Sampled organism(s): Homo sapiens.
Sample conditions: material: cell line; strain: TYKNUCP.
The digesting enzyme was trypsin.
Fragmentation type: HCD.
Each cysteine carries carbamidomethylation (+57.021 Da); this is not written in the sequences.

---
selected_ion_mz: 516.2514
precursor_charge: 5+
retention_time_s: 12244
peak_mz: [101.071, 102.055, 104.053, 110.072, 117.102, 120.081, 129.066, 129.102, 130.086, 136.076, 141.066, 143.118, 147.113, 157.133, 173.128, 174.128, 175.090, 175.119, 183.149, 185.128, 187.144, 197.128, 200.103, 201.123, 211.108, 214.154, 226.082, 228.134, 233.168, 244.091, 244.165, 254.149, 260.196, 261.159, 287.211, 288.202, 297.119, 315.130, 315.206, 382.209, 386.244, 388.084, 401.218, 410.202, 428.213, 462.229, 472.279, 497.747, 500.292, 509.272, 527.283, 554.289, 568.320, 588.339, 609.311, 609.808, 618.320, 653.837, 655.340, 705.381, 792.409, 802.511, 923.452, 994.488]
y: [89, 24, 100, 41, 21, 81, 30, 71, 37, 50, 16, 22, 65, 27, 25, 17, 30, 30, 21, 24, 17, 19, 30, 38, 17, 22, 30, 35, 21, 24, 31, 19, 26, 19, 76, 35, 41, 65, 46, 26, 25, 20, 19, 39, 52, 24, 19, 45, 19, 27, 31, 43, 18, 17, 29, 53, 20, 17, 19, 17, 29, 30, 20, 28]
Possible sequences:
- ENALVQMADGNQAQLAMSHLNGHK: almost certain, 99%
Theoretical neutral mass: 2576.2224 Da
Taxon: Homo sapiens
Precursor neutral mass: 2576.221 Da
Stretches of unproven order: E1-N2, M7-Q12, L20-H23
Fragment assignments: 101.07: immonium Q, 102.06: a1, 104.05: immonium M, 110.07: immonium H, 129.10: y1-H2O, 130.09: y1-NH3, 147.11: y1, 157.13: int. AL-CO, 185.13: int. AL, 200.10: int. QA, 226.08: b2-H2O, 228.13: int. VQ, 244.09: b2, 297.12: b3-H2O, 315.13: b3, 410.20: b4-H2O, 428.21: b4, 462.23: y8 2+, 497.75: y9 2+, 509.27: b5-H2O, 527.28: b5, 554.29: y10 2+, 568.32: y5, 609.31: y11-H2O 2+, 609.81: y11-NH3 2+, 618.32: y11 2+, 653.84: y12 2+, 655.34: b6, 705.38: y6, 792.41: y7, 923.45: y8, 994.49: y9